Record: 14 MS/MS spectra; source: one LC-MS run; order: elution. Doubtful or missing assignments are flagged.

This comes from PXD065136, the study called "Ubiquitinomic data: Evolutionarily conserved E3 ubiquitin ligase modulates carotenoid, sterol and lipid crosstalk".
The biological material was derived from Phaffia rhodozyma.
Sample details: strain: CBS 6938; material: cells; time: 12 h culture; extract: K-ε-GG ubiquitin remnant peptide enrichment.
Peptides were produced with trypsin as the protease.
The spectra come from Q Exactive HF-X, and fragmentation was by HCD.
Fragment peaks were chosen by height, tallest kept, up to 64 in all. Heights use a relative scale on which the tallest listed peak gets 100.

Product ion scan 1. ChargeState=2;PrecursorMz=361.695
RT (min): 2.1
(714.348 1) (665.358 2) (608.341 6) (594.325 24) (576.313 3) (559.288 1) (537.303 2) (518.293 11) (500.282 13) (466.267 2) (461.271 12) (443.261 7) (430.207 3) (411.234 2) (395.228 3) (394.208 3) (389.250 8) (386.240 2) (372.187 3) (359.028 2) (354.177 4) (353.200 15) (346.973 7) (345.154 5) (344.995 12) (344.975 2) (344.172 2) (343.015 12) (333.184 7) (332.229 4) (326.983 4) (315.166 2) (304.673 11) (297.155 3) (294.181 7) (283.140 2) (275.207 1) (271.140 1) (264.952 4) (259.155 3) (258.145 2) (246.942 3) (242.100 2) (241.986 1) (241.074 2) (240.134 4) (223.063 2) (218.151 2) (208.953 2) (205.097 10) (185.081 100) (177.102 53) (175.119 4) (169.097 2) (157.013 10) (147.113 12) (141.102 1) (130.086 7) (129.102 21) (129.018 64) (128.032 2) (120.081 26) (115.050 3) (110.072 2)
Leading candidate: GGFEGKK, good, 95%
Calculated mass: 721.3759 Da
Intensity explained: 22%
Protein: Uncharacterized conserved protein (A0A0F7SRD1)
Measured neutral mass: 721.375 Da
Peak annotations:
120.081 → imm F
129.102 → y1-18
461.271 → y4
147.113 → y1
304.673 → y5(2+)
130.086 → y1-17
443.261 → y4-18
333.184 → y6(2+)
608.341 → y5
332.229 → y3
115.050 → b2
665.358 → y6
275.207 → y2
Probably co-isolated: KGAATFK, charge 2, m/z 361.71; its peaks: y2 294.181, y3 395.228, y4 466.267, y5 537.303, b6 576.313, y6 594.325

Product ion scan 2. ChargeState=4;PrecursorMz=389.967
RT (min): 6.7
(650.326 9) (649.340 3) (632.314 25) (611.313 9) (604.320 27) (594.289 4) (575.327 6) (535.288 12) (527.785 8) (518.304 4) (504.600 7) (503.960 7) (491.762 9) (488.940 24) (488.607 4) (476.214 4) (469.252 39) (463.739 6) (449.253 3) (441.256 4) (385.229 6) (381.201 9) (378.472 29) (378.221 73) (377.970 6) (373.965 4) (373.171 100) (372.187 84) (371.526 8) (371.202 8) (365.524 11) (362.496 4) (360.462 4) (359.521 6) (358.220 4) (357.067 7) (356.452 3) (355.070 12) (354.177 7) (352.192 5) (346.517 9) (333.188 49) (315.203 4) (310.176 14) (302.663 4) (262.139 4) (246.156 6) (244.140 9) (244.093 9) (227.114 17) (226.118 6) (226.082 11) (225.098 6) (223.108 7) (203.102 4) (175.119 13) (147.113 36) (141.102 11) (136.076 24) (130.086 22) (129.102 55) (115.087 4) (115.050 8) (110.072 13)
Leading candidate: no confident match
Measured neutral mass: 1555.839 Da

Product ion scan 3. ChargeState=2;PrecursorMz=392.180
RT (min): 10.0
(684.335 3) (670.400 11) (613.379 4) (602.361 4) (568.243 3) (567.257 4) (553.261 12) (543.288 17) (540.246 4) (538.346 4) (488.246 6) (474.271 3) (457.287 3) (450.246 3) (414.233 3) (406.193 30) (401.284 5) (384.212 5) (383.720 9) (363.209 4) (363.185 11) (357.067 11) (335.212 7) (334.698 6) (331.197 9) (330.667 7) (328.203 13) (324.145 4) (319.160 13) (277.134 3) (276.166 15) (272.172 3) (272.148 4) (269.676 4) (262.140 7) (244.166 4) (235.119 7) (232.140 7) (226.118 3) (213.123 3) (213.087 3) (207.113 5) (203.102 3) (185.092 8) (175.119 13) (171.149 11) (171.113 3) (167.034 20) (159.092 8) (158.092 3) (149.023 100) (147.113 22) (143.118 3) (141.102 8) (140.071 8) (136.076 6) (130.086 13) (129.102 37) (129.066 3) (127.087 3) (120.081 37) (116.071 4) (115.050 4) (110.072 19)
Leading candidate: ETFSGDK, good, 85%
Calculated mass: 782.3446 Da
Intensity explained: 29%
Protein: 6-phosphogluconate dehydrogenase, decarboxylating (A0A0F7SL06)
Measured neutral mass: 782.345 Da
Peak annotations:
120.081 → imm F
129.102 → y1-18
406.193 → y4
147.113 → y1
319.160 → y3
130.086 → y1-17
553.261 → y5
262.140 → y2
213.087 → b2-18
203.102 → a2
277.134 → y5(2+)

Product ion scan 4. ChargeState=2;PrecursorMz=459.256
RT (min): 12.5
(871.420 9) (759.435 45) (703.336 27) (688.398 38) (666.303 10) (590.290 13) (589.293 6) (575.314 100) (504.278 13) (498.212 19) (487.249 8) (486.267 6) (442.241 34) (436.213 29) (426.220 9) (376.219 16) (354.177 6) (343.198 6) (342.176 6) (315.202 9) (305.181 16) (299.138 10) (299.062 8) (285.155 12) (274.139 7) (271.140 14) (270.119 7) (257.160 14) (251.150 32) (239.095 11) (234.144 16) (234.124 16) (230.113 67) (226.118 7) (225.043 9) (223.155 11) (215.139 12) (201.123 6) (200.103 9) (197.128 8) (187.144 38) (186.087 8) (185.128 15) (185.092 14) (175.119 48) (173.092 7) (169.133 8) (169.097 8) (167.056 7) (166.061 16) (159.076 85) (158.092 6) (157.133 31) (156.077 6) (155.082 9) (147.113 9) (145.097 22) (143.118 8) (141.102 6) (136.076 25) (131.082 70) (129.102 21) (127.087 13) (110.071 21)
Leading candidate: SAAIAQAASK, firm, 99%
Calculated mass: 916.4978 Da
Intensity explained: 50%
Protein: proline--tRNA ligase (A0A0F7SWX8)
Measured neutral mass: 916.497 Da
Peak annotations:
575.314 → y6
159.076 → b2
131.082 → a2
230.113 → b3
759.435 → y8
688.398 → y7
157.133 → int AI-28
129.102 → y1-18
376.219 → y4
234.144 → y2
305.181 → y3
185.128 → int AI
271.140 → int AQA
504.278 → y5
147.113 → y1
200.103 → int AQ
315.202 → a4
487.249 → y5-17
342.176 → int AQAA
343.198 → b4
486.267 → y5-18

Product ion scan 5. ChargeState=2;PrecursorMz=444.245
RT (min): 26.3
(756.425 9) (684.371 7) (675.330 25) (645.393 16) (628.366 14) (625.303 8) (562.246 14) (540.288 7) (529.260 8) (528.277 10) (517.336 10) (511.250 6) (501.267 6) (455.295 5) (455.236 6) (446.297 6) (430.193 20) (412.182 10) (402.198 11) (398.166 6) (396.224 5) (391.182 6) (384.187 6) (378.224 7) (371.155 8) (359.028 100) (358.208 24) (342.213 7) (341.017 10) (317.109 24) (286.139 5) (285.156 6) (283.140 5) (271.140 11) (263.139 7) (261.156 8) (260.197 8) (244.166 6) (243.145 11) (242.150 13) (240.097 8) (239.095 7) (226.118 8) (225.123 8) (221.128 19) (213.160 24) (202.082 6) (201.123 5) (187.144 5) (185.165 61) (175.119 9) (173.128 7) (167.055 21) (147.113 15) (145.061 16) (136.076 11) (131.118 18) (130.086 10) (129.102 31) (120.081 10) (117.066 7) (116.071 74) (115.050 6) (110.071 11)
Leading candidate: LVLGNKDE, tentative, 40%
Measured neutral mass: 886.475 Da
Peak annotations:
185.165 → a2
675.330 → y6
213.160 → b2
562.246 → y5
391.182 → y3
Probably co-isolated: LQQASVLK, charge 2, m/z 443.77; its peaks: y1 147.113, b2 242.150, y2 260.197, y4 446.297, y5 517.336, b5 528.277, y6 645.393

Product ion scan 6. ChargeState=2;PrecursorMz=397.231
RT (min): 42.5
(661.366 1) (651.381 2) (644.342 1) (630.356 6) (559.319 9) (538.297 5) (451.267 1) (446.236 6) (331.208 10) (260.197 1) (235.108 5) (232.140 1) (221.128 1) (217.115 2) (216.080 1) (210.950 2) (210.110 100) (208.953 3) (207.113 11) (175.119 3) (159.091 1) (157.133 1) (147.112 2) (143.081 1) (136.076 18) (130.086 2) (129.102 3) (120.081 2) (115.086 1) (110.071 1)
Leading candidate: AAISLYR, fair, 75%
Measured neutral mass: 792.447 Da
Peak annotations:
136.076 → imm Y
538.297 → y4
175.119 → y1
651.381 → y5
115.086 → a2
143.081 → b2
451.267 → y3

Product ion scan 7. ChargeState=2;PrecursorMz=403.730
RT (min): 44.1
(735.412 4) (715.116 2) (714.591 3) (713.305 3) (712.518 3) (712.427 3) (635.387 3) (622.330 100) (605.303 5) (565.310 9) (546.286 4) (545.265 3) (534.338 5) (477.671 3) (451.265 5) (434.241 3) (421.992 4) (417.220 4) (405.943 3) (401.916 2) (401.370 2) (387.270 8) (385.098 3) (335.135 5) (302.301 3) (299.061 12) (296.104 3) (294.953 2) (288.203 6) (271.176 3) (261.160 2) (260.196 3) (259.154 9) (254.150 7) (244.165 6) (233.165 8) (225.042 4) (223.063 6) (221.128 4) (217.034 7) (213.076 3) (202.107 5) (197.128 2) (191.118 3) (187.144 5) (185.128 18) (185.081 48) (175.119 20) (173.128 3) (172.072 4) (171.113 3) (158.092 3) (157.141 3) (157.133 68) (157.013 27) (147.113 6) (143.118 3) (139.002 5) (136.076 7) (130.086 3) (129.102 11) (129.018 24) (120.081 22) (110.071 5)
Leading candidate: ALGNYLR, firm, 98%
Calculated mass: 805.4446 Da
Intensity explained: 46%
Protein: Mrna export factor elf1 (A0A0F7SXJ0)
Measured neutral mass: 805.445 Da
Peak annotations:
622.330 → y5
157.133 → a2
175.119 → y1
185.128 → b2
565.310 → y4
136.076 → imm Y
288.203 → y2
335.135 → int GNY
605.303 → y5-17
451.265 → y3
735.412 → y6
172.072 → int GN
158.092 → y1-17
271.176 → y2-17
434.241 → y3-17
143.118 → int LG-28
171.113 → int LG

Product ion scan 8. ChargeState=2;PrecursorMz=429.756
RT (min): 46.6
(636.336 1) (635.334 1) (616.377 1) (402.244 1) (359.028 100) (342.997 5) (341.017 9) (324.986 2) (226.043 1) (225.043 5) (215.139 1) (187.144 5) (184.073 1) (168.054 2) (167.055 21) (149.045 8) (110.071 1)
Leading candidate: ELTLQVR, tentative, 50%
Measured neutral mass: 857.497 Da
Peak annotations:
402.244 → y3
616.377 → y5
215.139 → a2

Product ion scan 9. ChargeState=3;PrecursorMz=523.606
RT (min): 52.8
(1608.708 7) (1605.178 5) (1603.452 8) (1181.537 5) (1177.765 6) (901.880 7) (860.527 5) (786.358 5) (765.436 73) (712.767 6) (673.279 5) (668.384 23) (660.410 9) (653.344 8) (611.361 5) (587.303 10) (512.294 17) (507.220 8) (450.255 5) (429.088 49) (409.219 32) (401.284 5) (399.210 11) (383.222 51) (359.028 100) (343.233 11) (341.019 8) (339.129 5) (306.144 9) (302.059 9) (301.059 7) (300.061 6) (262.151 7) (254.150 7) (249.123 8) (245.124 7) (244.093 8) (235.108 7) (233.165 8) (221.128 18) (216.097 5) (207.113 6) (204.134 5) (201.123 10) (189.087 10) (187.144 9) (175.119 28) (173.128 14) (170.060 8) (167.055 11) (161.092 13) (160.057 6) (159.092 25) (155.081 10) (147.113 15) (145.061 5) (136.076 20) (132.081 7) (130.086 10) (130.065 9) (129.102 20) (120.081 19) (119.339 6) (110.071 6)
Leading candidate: TSQDGTTLPGVLSHR, firm, 98%
Calculated mass: 1567.7954 Da
Intensity explained: 29%
Protein: Sensory transduction histidine kinase (A0A0F7SIH3)
Measured neutral mass: 1567.796 Da
Peak annotations:
765.436 → y7
383.222 → y7(2+)
175.119 → y1
668.384 → y6
512.294 → y4
161.092 → a2
399.210 → y3
189.087 → b2
254.150 → int PGV
110.071 → imm H
786.358 → b8-18
673.279 → b7-18
611.361 → y5

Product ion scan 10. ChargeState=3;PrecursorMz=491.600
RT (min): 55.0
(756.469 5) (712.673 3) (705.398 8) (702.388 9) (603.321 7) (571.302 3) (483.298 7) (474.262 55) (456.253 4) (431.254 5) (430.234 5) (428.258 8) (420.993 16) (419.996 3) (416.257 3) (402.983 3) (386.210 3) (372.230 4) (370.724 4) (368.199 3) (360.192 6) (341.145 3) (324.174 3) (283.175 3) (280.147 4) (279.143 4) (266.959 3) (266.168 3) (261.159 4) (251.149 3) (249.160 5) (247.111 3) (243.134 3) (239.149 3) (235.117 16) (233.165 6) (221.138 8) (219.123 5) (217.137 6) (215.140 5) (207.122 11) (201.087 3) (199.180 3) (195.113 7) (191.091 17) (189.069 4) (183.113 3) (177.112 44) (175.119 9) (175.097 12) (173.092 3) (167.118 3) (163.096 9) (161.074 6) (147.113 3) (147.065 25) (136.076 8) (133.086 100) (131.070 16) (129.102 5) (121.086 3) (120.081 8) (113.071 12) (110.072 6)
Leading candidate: unassigned
Measured neutral mass: 1471.778 Da

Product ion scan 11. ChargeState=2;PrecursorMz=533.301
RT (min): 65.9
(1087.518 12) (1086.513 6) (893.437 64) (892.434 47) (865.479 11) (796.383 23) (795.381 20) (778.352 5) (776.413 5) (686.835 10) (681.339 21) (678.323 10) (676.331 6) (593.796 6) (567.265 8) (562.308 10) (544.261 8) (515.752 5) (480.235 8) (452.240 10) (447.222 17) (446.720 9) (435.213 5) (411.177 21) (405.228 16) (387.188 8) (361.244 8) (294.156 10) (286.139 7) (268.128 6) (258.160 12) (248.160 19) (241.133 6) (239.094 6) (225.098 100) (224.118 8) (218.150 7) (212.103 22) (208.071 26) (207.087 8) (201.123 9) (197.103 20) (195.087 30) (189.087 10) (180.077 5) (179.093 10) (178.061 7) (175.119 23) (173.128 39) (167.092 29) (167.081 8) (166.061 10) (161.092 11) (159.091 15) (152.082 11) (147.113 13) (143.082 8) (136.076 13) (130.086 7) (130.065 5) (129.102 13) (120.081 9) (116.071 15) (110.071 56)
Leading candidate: SLNTGSLVFK, speculative, 25%
Measured neutral mass: 1064.587 Da
Peak annotations:
173.128 → a2
147.113 → y1
129.102 → y1-18
865.479 → y8
120.081 → imm F
201.123 → b2
130.086 → y1-17

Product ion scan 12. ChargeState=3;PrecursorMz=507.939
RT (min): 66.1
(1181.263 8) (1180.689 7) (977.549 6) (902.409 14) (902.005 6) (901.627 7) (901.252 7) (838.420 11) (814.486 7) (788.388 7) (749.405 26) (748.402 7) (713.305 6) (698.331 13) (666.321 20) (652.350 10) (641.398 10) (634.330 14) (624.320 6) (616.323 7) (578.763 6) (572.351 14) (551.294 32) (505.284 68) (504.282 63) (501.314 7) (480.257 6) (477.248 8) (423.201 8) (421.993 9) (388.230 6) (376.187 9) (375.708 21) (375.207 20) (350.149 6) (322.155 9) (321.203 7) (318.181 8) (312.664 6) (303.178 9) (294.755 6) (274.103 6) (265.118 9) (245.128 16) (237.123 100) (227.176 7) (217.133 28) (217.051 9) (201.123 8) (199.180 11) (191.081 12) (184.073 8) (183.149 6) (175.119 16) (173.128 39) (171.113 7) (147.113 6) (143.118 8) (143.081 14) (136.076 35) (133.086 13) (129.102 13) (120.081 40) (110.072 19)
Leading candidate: SISGEAYK(+114.04)ALVNR, good, 95%
Calculated mass: 1520.7947 Da
Intensity explained: 14%
Protein: Malate dehydrogenase (A0A0F7STL3)
Measured neutral mass: 1520.795 Da
Peak annotations:
173.128 → a2
136.076 → imm Y
175.119 → y1
572.351 → y5
201.123 → b2
501.314 → y4
814.486 → y6
977.549 → y7
388.230 → y3

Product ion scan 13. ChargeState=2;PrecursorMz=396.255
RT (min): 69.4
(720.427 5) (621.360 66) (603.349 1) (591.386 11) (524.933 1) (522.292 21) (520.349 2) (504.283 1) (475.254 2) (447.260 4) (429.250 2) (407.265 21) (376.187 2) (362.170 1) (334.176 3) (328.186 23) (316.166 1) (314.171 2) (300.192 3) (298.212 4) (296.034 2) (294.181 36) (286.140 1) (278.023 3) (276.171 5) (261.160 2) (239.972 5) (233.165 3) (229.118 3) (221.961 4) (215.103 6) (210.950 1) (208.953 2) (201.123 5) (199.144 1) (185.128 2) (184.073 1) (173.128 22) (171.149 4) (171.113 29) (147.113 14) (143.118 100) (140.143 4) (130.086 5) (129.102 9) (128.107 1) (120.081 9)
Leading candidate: TVALLFK, fair, 75%; SIALLFK, speculative, 10%
Measured neutral mass: 790.495 Da
Peak annotations, taking the likeliest candidate:
294.181 → y2
173.128 → a2
407.265 → y3
147.113 → y1
591.386 → y5
129.102 → y1-18
120.081 → imm F
276.171 → y2-18
201.123 → b2
130.086 → y1-17
298.212 → int ALL
520.349 → y4

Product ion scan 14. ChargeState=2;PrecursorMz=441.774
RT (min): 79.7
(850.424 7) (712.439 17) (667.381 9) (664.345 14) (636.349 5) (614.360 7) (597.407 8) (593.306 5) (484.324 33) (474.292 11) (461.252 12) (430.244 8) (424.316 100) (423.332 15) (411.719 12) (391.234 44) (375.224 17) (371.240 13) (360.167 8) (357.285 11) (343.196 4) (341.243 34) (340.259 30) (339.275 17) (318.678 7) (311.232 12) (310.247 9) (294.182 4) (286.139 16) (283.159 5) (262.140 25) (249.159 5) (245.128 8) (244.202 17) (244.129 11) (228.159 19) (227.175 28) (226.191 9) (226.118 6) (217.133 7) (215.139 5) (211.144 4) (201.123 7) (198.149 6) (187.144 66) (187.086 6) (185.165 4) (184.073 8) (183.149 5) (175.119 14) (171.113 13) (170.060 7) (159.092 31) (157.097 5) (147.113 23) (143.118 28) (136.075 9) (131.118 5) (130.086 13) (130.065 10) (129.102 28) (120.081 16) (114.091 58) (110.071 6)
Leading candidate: GLDLPLVR, tentative, 55%
Measured neutral mass: 881.533 Da
Peak annotations:
484.324 → y4
143.118 → a2
712.439 → y6
286.139 → b3
175.119 → y1
171.113 → b2
597.407 → y5